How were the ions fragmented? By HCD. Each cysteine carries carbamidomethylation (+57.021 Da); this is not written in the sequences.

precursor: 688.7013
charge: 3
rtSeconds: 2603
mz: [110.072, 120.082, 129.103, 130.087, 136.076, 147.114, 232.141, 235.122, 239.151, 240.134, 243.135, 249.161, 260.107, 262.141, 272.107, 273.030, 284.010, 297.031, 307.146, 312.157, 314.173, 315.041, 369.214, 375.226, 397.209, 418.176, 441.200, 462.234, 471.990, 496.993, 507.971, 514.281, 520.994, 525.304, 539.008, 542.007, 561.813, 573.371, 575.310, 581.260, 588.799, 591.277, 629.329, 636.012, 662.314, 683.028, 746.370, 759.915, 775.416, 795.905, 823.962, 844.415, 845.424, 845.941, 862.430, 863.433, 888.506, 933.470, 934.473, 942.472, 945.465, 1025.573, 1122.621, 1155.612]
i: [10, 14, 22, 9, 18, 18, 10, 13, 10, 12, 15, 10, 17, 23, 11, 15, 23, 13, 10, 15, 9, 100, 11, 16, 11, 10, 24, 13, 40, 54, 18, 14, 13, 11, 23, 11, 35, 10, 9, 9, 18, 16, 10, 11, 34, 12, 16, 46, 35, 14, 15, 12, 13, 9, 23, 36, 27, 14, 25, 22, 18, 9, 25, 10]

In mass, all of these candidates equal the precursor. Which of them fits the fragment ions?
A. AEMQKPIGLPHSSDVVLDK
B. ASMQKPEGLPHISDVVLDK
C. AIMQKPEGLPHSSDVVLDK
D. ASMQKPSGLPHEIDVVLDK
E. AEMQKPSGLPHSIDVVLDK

ASMQKPEGLPHISDVVLDK, listed as B.

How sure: 0.99
Annotation: 759.915 y14++, 775.416 y7+, 561.813 y10++, 888.506 y8+, 1122.621 y10+, 262.141 y2+, 129.103 y1-H2O+, 942.472 b9+, 588.799 b11++, 147.114 y1+, 746.370 b14++, 375.226 y3+, 823.962 y15++, 795.905 b15++, 683.028 p-NH3+++, 636.012 y17+++, 272.107 b3-H2O+, 397.209 int PEGL, 110.072 immonium H, 418.176 b4+, 314.173 int DVV, 130.087 y1-NH3+, 1025.573 y9+